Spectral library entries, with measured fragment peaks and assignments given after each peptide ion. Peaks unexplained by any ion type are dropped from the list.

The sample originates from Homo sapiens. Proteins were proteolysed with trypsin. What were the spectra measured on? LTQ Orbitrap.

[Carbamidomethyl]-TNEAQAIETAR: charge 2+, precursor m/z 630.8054
859.453[100] y8
988.497[75] y9
788.422[65] y7
660.363[60] y6
1102.536[34] y10
771.400[27] y7-17
589.326[27] y5
402.154[19] b3
476.248[18] y4
970.480[13] y9-18
473.192[11] b4
347.200[11] y3
1085.509[10] y10-17
770.397[10] y7-18
385.138[7] b3-17
584.224[4] b5-17
Posterior probability: 0.85